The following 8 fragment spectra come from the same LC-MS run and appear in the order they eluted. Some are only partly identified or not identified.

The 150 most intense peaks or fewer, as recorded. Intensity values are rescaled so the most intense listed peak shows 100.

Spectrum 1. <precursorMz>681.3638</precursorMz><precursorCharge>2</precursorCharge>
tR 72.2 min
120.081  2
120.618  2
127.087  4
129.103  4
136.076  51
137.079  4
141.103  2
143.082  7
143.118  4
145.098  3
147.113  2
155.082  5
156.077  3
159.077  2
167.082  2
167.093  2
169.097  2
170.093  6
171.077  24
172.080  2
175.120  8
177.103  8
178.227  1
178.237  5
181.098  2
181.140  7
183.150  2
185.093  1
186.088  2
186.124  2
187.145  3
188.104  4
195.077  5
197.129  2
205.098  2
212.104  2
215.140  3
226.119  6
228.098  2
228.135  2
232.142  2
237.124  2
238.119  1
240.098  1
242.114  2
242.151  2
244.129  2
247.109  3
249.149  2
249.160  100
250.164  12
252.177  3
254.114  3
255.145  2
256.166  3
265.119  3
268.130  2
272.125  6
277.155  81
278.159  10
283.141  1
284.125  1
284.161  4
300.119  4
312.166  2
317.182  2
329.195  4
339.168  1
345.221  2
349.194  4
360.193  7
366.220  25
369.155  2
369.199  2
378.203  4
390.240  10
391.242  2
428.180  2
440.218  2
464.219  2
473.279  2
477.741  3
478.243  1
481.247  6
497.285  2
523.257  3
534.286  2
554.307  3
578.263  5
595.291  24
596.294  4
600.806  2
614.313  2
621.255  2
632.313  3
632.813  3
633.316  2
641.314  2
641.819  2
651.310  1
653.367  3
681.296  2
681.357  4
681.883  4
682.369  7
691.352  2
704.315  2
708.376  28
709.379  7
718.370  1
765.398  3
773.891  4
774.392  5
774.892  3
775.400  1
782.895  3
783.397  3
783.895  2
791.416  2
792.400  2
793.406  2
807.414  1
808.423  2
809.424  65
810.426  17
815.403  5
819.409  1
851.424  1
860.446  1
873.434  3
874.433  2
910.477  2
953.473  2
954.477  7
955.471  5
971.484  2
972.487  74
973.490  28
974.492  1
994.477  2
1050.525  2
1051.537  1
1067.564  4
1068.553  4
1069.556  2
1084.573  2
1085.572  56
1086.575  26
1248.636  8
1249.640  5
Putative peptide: IYLYTLNDNAR[Label:13C(6)] (prob. 0.99)
Fragment matches: 181.140 y1+, 252.177 y2+, 366.220 y3+, 481.247 y4+, 595.291 y5+, 708.376 y6+, 809.424 y7+, 972.487 y8+, 1085.572 y9+, 1248.636 y10+, 277.155 b2+, 390.240 b3+, 349.194 y3-NH3+, 464.219 y4-NH3+, 578.263 y5-NH3+, 691.352 y6-NH3+, 791.416 y7-H2O+, 792.400 y7-NH3+, 954.477 y8-H2O+, 477.741 y8-H2O++, 1067.564 y9-H2O+, 1068.553 y9-NH3+, 534.286 y9-H2O++, 249.160 a2+, 186.088 internal NA, 187.145 internal TL-CO, 197.129 internal TL-H2O, 215.140 internal TL, 228.135 internal LN, 237.124 internal YT-CO, 247.109 internal YT-H2O, 265.119 internal YT, 360.193 internal LYT-H2O, 378.203 internal LYT, 440.218 internal YLY, 136.076 immonium Y, 137.079 immonium Y M+1, 250.164 a2+ M+1, 278.159 b2+ M+1, 391.242 b3+ M+1, 478.243 y8-H2O++ M+1, 596.294 y5+ M+1, 709.379 y6+ M+1, 793.406 y7-NH3+ M+1, 810.426 y7+ M+1, 973.490 y8+ M+1, 974.492 y8+ M+2, 1069.556 y9-NH3+ M+1, 1086.575 y9+ M+1, 1249.640 y10+ M+1

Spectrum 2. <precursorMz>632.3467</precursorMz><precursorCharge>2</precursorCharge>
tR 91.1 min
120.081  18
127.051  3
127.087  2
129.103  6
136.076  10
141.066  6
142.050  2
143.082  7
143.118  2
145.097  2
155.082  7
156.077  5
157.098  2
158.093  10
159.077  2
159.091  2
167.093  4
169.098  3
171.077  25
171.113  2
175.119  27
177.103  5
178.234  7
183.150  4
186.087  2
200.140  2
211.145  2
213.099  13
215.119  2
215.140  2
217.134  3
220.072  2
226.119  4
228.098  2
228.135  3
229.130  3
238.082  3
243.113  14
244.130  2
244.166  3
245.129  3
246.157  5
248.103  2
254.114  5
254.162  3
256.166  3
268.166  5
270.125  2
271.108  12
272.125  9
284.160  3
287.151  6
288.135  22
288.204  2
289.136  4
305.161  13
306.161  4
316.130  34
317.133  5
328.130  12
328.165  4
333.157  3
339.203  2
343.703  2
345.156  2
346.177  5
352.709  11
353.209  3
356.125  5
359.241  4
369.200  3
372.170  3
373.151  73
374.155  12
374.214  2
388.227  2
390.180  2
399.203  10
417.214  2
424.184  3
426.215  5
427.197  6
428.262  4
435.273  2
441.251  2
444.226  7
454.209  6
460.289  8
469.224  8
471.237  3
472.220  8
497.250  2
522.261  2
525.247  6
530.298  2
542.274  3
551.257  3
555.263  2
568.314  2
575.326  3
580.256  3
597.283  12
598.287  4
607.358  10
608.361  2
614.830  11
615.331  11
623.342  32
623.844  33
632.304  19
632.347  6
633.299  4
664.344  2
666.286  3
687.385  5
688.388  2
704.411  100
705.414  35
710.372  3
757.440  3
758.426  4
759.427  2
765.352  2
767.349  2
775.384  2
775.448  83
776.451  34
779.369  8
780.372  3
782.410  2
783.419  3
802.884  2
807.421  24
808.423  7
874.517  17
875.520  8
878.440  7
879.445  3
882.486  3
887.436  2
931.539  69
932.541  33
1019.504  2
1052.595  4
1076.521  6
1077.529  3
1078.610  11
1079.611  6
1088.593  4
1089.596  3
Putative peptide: [Carbamidomethyl]-QFGVAPFTIAR (prob. 0.55)
Fragment matches: 175.119 y1+, 246.157 y2+, 359.241 y3+, 460.289 y4+, 607.358 y5+, 704.411 y6+, 352.709 y6++, 775.448 y7+, 388.227 y7++, 874.517 y8+, 931.539 y9+, 1078.610 y10+, 186.087 b1+, 333.157 b2+, 390.180 b3+, 229.130 y2-NH3+, 687.385 y6-NH3+, 343.703 y6-H2O++, 757.440 y7-H2O+, 758.426 y7-NH3+, 316.130 b2-NH3+, 372.170 b3-H2O+, 373.151 b3-NH3+, 471.237 b4-H2O+, 472.220 b4-NH3+, 542.274 b5-H2O+, 887.436 b8-H2O+, 158.093 a1+, 305.161 a2+, 623.342 prec-H2O++, 632.347 prec++, 129.103 internal GV-CO, 143.118 internal VA-CO, 157.098 internal GV, 169.098 internal AP, 171.113 internal VA, 215.140 internal TI, 217.134 internal PF-CO, 228.135 internal GVA, 245.129 internal PF, 268.166 internal VAP, 328.165 internal PFT-H2O, 346.177 internal PFT, 417.214 internal APFT, 530.298 internal PFTIA, 120.081 immonium F, 317.133 b2-NH3+ M+1, 353.209 y6++ M+1, 374.155 b3-NH3+ M+1, 608.361 y5+ M+1, 623.844 prec-H2O++ M+1, 688.388 y6-NH3+ M+1, 705.414 y6+ M+1, 759.427 y7-NH3+ M+1, 776.451 y7+ M+1, 875.520 y8+ M+1, 932.541 y9+ M+1, 1079.611 y10+ M+1

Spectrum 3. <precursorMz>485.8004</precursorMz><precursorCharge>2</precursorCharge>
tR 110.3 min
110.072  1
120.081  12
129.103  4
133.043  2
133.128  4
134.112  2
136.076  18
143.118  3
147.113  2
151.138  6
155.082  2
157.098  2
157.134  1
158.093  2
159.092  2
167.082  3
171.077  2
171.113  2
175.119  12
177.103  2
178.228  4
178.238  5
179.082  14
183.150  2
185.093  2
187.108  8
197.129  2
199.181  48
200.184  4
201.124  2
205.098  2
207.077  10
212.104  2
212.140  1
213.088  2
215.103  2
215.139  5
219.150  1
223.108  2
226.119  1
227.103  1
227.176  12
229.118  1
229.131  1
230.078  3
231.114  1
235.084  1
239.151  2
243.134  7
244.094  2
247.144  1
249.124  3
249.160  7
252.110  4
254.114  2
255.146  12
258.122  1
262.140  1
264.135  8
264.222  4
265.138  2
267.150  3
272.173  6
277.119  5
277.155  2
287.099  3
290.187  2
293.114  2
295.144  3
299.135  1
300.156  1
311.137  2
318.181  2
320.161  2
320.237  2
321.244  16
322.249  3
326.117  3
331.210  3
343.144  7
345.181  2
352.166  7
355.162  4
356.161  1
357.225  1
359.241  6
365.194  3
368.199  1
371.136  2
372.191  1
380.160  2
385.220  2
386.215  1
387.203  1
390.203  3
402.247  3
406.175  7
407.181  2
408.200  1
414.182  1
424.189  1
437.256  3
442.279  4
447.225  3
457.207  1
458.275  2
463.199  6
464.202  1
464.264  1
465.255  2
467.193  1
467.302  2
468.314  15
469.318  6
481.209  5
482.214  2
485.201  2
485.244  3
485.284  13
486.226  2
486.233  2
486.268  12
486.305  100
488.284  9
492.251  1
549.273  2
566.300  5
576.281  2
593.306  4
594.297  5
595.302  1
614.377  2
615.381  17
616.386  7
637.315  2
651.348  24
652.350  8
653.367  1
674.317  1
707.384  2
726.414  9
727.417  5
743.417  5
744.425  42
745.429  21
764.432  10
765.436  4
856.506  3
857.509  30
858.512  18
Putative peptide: ILEFFGLK[Label:2H(4)] (prob. 0.99)
Fragment matches: 151.138 y1+, 264.222 y2+, 321.244 y3+, 468.314 y4+, 615.381 y5+, 744.425 y6+, 857.509 y7+, 227.176 b2+, 707.384 b6+, 133.128 y1-H2O+, 134.112 y1-NH3+, 726.414 y6-H2O+, 199.181 a2+, 318.181 internal FGL, 352.166 internal FFG, 372.191 internal LEF-H2O, 390.203 internal LEF, 406.175 internal EFF-H2O, 424.189 internal EFF, 481.209 internal EFFG, 120.081 immonium F, 200.184 a2+ M+1, 322.249 y3+ M+1, 407.181 internal EFF-H2O M+1, 469.318 y4+ M+1, 482.214 internal EFFG M+1, 616.386 y5+ M+1, 727.417 y6-H2O+ M+1, 745.429 y6+ M+1, 858.512 y7+ M+1

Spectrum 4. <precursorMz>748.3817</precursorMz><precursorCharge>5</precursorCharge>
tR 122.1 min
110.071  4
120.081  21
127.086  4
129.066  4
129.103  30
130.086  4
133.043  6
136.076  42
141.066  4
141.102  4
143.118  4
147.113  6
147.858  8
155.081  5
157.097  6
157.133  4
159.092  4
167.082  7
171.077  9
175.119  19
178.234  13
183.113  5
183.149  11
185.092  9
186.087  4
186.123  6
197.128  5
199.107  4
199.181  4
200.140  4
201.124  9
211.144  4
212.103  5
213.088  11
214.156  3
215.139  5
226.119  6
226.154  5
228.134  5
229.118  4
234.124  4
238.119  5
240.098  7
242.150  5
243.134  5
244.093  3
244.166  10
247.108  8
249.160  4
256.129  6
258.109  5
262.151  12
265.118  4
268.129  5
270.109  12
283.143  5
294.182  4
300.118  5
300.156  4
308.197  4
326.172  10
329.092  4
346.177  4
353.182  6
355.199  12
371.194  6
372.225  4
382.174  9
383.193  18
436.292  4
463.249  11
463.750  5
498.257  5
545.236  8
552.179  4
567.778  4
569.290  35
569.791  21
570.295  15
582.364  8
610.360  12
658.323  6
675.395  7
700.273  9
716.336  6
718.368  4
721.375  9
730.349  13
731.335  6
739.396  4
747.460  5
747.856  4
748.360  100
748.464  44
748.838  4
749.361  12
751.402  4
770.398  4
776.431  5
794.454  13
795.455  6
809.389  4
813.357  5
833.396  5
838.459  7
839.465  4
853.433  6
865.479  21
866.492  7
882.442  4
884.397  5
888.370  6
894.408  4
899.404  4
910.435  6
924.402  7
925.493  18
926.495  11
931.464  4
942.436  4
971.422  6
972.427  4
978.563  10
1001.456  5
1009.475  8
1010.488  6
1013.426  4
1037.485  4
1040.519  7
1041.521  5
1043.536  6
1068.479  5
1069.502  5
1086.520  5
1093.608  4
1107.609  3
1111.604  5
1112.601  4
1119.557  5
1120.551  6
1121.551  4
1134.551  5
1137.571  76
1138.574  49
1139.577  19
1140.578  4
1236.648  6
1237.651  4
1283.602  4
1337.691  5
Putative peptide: KVPDGLPSALEQLYMEHNNVYTVPDSYFRGAPK as its M+2 isotope (prob. 0.80)
Fragment matches: 147.113 y1+, 244.166 y2+, 372.225 y4+, 675.395 y6+, 838.459 y7+, 925.493 y8+, 463.249 y8++, 1040.519 y9+, 1137.571 y10+, 569.290 y10++, 1236.648 y11+, 1337.691 y12+, 610.360 b6+, 865.479 b9+, 978.563 b10+, 1107.609 b11+, 129.103 y1-H2O+, 130.086 y1-NH3+, 226.154 y2-H2O+, 355.199 y4-NH3+, 1119.557 y10-H2O+, 1120.551 y10-NH3+, 211.144 b2-NH3+, 308.197 b3-NH3+, 776.431 b8-H2O+, 582.364 a6+, 226.119 internal GAP, 238.119 internal PSA-H2O, 256.129 internal PSA, 270.109 internal PDG, 300.118 internal PDS, 353.182 internal LEQ-H2O, 371.194 internal LEQ, 383.193 internal PDGL, 498.257 internal PSALE, 110.071 immonium H, 120.081 immonium F, 136.076 immonium Y, 463.750 y8++ M+1, 569.791 y10++ M+1, 570.295 y10++ M+2, 839.465 y7+ M+1, 926.495 y8+ M+1, 1041.521 y9+ M+1, 1121.551 y10-NH3+ M+1, 1138.574 y10+ M+1, 1139.577 y10+ M+2, 1140.578 y10+ M+3, 1237.651 y11+ M+1

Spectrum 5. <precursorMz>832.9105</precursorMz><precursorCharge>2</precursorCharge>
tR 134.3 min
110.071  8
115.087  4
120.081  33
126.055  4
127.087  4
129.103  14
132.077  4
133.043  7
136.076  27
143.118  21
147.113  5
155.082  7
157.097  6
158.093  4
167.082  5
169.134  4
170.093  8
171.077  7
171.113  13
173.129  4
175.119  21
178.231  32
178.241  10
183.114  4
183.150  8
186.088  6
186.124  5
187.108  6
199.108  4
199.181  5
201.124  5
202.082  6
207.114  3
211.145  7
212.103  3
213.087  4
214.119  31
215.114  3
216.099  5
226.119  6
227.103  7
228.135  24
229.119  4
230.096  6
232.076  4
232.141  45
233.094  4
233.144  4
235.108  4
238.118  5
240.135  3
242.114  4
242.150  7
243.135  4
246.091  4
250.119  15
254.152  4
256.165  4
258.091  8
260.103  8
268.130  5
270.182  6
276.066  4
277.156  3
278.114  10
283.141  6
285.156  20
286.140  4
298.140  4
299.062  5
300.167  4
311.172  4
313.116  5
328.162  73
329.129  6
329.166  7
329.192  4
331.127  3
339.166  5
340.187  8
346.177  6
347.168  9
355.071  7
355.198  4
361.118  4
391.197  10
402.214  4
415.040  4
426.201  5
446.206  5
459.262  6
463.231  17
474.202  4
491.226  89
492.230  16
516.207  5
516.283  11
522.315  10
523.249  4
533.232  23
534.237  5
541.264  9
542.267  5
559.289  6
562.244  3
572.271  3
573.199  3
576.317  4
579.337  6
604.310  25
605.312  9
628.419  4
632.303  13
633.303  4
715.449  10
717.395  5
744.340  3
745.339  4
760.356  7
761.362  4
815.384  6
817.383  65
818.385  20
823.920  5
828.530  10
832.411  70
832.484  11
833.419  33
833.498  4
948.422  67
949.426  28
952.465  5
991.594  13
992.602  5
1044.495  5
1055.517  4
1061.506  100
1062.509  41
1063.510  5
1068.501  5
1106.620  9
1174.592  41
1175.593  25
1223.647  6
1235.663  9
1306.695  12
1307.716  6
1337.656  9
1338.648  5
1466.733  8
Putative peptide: [Carbamyl]-GLNYIIMGQVGEDGR (prob. 0.90)
Fragment matches: 175.119 y1+, 232.141 y2+, 347.168 y3+, 533.232 y5+, 632.303 y6+, 760.356 y7+, 817.383 y8+, 948.422 y9+, 1061.506 y10+, 1174.592 y11+, 1337.656 y12+, 214.119 b2+, 328.162 b3+, 491.226 b4+, 604.310 b5+, 717.395 b6+, 158.093 y1-NH3+, 215.114 y2-NH3+, 516.207 y5-NH3+, 474.202 b4-NH3+, 186.124 a2+, 300.167 a3+, 463.231 a4+, 576.317 a5+, 129.103 internal VG-CO, 157.097 internal VG, 186.088 internal GQ, 228.135 internal LN, 250.119 internal NY-CO, 268.130 internal VGE-H2O, 277.156 internal YI, 278.114 internal NY, 285.156 internal GQV, 286.140 internal VGE, 391.197 internal LNY, 136.076 immonium Y, 233.144 y2+ M+1, 329.166 b3+ M+1, 492.230 b4+ M+1, 534.237 y5+ M+1, 605.312 b5+ M+1, 633.303 y6+ M+1, 761.362 y7+ M+1, 818.385 y8+ M+1, 949.426 y9+ M+1, 1062.509 y10+ M+1, 1063.510 y10+ M+2, 1175.593 y11+ M+1, 1338.648 y12+ M+1

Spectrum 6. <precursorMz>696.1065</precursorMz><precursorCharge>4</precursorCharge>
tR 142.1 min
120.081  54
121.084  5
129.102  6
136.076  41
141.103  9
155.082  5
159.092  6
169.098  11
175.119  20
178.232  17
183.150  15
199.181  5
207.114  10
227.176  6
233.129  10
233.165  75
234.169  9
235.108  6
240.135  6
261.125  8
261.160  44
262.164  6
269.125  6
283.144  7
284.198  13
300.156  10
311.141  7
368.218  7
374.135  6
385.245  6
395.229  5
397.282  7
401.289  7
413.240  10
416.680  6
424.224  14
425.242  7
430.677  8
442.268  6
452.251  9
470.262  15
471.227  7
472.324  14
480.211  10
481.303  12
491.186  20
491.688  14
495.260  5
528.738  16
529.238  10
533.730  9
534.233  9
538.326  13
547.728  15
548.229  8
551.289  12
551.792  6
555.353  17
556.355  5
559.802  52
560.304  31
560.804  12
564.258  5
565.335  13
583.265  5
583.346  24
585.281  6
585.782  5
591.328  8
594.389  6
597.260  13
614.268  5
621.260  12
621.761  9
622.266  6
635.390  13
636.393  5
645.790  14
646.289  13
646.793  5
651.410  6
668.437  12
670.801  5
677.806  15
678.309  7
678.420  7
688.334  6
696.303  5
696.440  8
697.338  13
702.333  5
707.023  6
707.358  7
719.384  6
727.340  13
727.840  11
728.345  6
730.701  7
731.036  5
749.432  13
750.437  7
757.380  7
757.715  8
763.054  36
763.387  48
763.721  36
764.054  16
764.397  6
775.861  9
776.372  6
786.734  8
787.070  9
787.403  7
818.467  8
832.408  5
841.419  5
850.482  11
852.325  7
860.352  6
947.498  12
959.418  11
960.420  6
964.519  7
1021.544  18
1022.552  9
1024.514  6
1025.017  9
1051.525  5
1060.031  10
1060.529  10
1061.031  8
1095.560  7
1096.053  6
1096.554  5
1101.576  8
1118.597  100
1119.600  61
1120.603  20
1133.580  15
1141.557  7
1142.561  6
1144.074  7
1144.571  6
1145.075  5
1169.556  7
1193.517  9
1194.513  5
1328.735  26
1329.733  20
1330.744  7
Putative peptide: LFYAPAAGGPEELVPIPGNTNYAILR and a calcium ion in place of two protons (+37.947 Da), position not fixed by the fragments (prob. 0.90)
Fragment matches: 175.119 y1+, 401.289 y3+, 472.324 y4+, 635.390 y5+, 749.432 y6+, 850.482 y7+, 964.519 y8+, 1021.544 y9+, 1118.597 y10+, 559.802 y10++, 1328.735 y12+, 1024.514 y19++, 1060.031 y20++, 1144.074 y22++, 261.160 b2+, 424.224 b3+, 495.260 b4+, 947.498 y8-NH3+, 1101.576 y10-NH3+, 551.289 y10-NH3++, 1051.525 y20-NH3++, 233.165 a2+, 141.103 internal AP-CO, 155.082 internal GP, 169.098 internal AP, 199.181 internal IL-CO, 207.114 internal YA-CO, 227.176 internal IL, 235.108 internal YA, 240.135 internal APA, 269.125 internal PGN, 283.144 internal FY-CO, 311.141 internal FY, 120.081 immonium F, 136.076 immonium Y, 121.084 immonium F M+1, 234.169 a2+ M+1, 262.164 b2+ M+1, 551.792 y10-NH3++ M+1, 560.304 y10++ M+1, 560.804 y10++ M+2, 636.393 y5+ M+1, 750.437 y6+ M+1, 1022.552 y9+ M+1, 1025.017 y19++ M+1, 1060.529 y20++ M+1, 1061.031 y20++ M+2, 1119.600 y10+ M+1, 1120.603 y10+ M+2, 1144.571 y22++ M+1, 1145.075 y22++ M+2, 1329.733 y12+ M+1, 1330.744 y12+ M+2

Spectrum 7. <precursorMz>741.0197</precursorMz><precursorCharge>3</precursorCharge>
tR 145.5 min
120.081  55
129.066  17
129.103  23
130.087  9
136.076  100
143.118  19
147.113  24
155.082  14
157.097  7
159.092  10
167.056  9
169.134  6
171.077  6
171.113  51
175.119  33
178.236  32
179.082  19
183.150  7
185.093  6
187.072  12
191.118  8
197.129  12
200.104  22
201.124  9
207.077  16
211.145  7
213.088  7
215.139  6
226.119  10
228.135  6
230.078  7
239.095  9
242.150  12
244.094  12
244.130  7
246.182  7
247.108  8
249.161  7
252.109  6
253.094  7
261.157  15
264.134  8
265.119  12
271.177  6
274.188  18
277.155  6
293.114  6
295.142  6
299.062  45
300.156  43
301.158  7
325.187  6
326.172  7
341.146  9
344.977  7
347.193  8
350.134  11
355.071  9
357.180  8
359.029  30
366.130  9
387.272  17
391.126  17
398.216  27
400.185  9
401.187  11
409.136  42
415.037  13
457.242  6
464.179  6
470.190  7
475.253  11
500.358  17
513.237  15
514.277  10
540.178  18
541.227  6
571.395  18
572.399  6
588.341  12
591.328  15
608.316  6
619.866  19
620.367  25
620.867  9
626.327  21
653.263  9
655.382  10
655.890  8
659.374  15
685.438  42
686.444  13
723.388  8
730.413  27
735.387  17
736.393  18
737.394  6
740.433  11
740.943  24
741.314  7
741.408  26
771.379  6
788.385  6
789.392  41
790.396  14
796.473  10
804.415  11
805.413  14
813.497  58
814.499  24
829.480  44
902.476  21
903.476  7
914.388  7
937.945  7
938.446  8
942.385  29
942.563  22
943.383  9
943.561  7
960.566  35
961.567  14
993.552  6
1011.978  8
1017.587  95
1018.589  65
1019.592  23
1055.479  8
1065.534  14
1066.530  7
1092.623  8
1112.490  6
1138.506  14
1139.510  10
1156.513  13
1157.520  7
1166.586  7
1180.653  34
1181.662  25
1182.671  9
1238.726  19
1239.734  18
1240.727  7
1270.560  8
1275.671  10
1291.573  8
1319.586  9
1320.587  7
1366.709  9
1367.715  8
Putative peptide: AGAFDDLTELTYLYLDHNK, carrying a sodium ion in place of a proton (+21.982 Da) at an undetermined site (prob. 0.90)
Fragment matches: 147.113 y1+, 261.157 y2+, 398.216 y3+, 626.327 y5+, 789.392 y6+, 902.476 y7+, 1065.534 y8+, 1166.586 y9+, 937.945 y15++, 129.066 b2+, 200.104 b3+, 942.385 b9+, 1156.513 b11+, 1319.586 b12+, 129.103 y1-H2O+, 130.087 y1-NH3+, 244.130 y2-NH3+, 608.316 y5-H2O+, 771.379 y6-H2O+, 1138.506 b11-H2O+, 914.388 a9+, 366.130 internal D[Cation:Na]DL, 120.081 immonium F, 136.076 immonium Y, 790.396 y6+ M+1, 903.476 y7+ M+1, 938.446 y15++ M+1, 943.383 b9+ M+1, 1066.530 y8+ M+1, 1139.510 b11-H2O+ M+1, 1157.520 b11+ M+1, 1320.587 b12+ M+1

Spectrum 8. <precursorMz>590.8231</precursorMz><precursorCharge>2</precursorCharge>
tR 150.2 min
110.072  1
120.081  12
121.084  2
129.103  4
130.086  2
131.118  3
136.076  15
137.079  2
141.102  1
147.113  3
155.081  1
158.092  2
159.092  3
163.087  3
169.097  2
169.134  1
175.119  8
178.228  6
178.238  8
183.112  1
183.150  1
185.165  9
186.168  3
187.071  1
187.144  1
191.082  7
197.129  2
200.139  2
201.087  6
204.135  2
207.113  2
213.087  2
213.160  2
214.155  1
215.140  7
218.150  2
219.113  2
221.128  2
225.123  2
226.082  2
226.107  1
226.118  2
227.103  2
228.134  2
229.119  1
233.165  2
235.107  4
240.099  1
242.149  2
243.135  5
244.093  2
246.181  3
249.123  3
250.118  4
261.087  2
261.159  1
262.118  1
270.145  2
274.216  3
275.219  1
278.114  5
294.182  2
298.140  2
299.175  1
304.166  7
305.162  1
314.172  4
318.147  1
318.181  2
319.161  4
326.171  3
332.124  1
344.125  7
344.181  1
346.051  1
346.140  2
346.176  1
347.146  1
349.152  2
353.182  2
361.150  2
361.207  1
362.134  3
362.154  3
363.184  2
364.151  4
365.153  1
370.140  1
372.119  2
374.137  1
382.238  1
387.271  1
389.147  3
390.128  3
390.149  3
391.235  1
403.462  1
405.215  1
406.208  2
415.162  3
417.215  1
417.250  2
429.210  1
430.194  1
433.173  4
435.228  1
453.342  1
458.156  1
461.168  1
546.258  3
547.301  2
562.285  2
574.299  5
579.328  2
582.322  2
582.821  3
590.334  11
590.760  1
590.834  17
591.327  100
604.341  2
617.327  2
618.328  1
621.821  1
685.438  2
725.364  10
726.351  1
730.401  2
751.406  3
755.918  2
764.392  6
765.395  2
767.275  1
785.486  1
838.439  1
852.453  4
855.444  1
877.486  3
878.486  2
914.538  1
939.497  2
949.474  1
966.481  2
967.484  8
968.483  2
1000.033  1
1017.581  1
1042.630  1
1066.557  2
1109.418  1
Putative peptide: [Carbamyl]-FLLFGIQDGK (prob. 0.90)
Fragment matches: 147.113 y1+, 204.135 y2+, 319.161 y3+, 617.327 y6+, 764.392 y7+, 877.486 y8+, 191.082 b1+, 304.166 b2+, 417.250 b3+, 129.103 y1-H2O+, 130.086 y1-NH3+, 429.210 y4-H2O+, 430.194 y4-NH3+, 163.087 a1+, 120.081 immonium F, 121.084 immonium F M+1, 618.328 y6+ M+1, 765.395 y7+ M+1, 878.486 y8+ M+1

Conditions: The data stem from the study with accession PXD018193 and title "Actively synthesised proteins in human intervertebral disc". Sample: Homo sapiens. Sample details: material: annulus fibrosus; clinical group: adolescent idiopathic scoliosis (young, non-degenerated); treatment: ex vivo explant culture with heavy arginine and lysine in hypoxia (1% oxygen); time: 7 days; medium: arginine- and lysine-free alpha-MEM with 10% dialysed FBS, Arg6 and Lys4. Proteins were cut into peptides with trypsin. The spectra come from Orbitrap Fusion Lumos, and fragmentation was by HCD.